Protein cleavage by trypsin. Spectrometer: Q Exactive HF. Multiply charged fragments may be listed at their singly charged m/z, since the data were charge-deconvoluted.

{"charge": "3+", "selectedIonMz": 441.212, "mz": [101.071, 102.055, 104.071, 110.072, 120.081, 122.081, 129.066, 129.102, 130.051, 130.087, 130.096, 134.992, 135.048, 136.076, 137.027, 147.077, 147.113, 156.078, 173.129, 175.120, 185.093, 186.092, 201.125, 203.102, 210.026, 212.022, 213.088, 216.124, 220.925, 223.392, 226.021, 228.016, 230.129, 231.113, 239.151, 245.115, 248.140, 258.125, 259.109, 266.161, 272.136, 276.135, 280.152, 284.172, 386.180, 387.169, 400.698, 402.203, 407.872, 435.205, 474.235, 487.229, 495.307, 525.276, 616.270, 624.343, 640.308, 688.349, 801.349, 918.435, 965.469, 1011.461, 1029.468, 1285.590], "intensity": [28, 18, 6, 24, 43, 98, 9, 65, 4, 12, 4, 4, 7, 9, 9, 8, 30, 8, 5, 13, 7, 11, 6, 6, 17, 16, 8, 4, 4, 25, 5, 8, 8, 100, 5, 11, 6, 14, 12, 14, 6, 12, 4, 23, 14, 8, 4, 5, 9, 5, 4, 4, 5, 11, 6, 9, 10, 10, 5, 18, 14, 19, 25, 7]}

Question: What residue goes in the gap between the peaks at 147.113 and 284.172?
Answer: The gap equals 137.059 and corresponds to histidine (H), which has a residue mass of 137.059.

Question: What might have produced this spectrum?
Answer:
1) QFQTEEM[Oxidation]KHK (0.99)

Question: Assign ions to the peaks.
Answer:
101.071,a1
102.055,imm(E)
110.072,imm(H)
120.081,imm(F)
129.102,y1-H2O
130.087,y1-NH3
147.113,y1
248.140,a2
258.125,b2-H2O
259.109,b2-NH3
266.161,y2-H2O
276.135,b2
280.152,y4^2
284.172,y2
386.180,b3-H2O
387.169,b3-NH3
435.205,prec-H2O^3
487.229,b4-H2O
495.307,y4-CH4SO
616.270,b5-H2O
624.343,y5-CH4SO
688.349,y5
918.435,y7
1029.468,y8-NH3

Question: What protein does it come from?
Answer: Importin subunit beta-4 (KAP123, P40069, Saccharomyces cerevisiae), residues 1077 to 1086.

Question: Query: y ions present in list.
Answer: y1, y2, y4, y5 and y7.

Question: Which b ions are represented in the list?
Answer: b2.